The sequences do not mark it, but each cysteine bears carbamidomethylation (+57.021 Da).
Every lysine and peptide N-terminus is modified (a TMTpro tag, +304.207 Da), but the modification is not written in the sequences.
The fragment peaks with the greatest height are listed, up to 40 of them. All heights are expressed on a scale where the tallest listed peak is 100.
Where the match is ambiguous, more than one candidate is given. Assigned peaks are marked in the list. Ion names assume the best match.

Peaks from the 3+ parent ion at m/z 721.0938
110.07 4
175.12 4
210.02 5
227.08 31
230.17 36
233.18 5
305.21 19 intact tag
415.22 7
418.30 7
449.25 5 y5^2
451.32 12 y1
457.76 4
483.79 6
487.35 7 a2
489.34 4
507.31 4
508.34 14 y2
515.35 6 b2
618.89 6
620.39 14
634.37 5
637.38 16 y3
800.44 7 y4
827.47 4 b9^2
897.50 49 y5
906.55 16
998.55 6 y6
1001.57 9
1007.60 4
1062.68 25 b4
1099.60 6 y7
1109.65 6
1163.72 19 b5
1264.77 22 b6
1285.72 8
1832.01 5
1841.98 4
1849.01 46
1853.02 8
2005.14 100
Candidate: PIKDTTPYEGK
Assignment confidence: almost certain
Modified residues: only the fixed ones
Molecular formula: C80[13C]21H164N16[15N]6O28
Calculated monoisotopic mass: 2160.2612 Da
Mass error: -0.8 ppm
Share of listed intensity explained: 38%
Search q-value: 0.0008
Order not shown by the fragments: P1-I2, K3-D4

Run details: The sample was digested using trypsin. Source instrument: Orbitrap Exploris 480. Where isotope peaks gave a fragment's charge, it was converted to its singly charged m/z.